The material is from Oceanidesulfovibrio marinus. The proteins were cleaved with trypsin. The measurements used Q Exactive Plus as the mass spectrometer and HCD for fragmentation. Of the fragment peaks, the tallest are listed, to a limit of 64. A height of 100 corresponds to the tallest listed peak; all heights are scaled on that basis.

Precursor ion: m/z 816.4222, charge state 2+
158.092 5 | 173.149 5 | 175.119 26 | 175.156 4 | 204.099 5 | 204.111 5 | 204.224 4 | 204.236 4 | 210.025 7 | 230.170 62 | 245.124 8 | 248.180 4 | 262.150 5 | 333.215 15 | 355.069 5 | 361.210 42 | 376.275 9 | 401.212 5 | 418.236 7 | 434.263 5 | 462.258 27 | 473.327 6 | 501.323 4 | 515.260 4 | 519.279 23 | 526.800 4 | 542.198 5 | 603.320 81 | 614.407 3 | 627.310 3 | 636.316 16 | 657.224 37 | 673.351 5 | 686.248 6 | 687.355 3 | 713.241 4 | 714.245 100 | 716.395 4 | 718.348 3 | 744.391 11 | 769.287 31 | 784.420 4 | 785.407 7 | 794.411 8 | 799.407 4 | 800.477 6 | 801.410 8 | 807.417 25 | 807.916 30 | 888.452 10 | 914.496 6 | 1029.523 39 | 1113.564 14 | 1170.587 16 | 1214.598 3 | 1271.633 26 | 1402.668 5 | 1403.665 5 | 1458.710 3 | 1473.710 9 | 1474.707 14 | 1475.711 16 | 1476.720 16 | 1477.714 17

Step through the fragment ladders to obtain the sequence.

With m/z 816.4222 and charge 2+, the precursor has a neutral mass of 1630.830 Da.

y-ion ladder, read starting at the C-terminus, from H2O plus a proton (19.018):
y1 175.119: +156.101 = R
y2 262.150: +87.031 = S
y? 418.236: +156.086 = a gap that could be R, or G + V
y? 603.320: +185.084 = a gap that could be A + N, or G + Q
y? 718.348: +115.028 = D
y? 888.452: +170.104 = a gap that could be A + V, or G + L/I
y? 1113.564: +225.112 = a gap that could be P + Q
y? 1170.587: +57.023 = G
From the last y ion to the whole peptide (MH+): 461.25 = a gap that could be M + T, after taking off the terminal +229.16

b series, N-terminal end first, starting from the mass of a proton (1.007):
b1 361.210: +360.203 = M with the terminal +229.16
b2 462.258: +101.048 = T
b3 519.279: +57.021 = G
b5 673.351: +154.072 = a gap that could be G + P
b6 744.391: +71.040 = A
b7 801.410: +57.019 = G
b8 914.496: +113.086 = L/I
b9 1029.523: +115.027 = D
b11 1214.598: +185.075 = a gap that could be A + N, or G + Q
b12 1271.633: +57.035 = G
The last b ion falls 342.19 short of MH+ minus water, which corresponds to a gap that could be R + W

From b 1271.633, y 262.150 and the neutral mass: 99.06 = V

That gives [TMT6plex]-MTG[154.072 Da]AGLD[185.075 Da]GVSR; these steps do not settle the rest. L stands for leucine or isoleucine, which have the same mass.

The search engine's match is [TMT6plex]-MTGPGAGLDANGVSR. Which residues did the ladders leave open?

154.072 Da is PG, whose residues add up to 154.074.
185.075 Da is AN, whose residues add up to 185.080.
Its calculated mass is 1630.830 Da, and the precursor gives 1630.830.

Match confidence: very high
Fragment matches:
| m/z | ion |
|---|---|
| 158.092 | y1-NH3 |
| 175.119 | y1 |
| 230.170 | whole tag |
| 245.124 | y2-NH3 |
| 262.150 | y2 |
| 333.215 | a1 |
| 361.210 | b1 |
| 401.212 | y4-NH3 |
| 418.236 | y4 |
| 434.263 | a2 |
| 462.258 | b2 |
| 515.260 | y5-NH3 |
| 519.279 | b3 |
| 603.320 | y6 |
| 627.310 | y14-H2O^2+ |
| 636.316 | y14^2+ |
| 673.351 | b5 |
| 716.395 | a6 |
| 718.348 | y7 |
| 744.391 | b6 |
| 801.410 | b7 |
| 807.417 | parent-H2O^2+ |
| 807.916 | parent-H2O^2+ 13C |
| 888.452 | y9 |
| 914.496 | b8 |
| 1029.523 | b9 |
| 1113.564 | y12 |
| 1170.587 | y13 |
| 1214.598 | b11 |
| 1271.633 | b12 |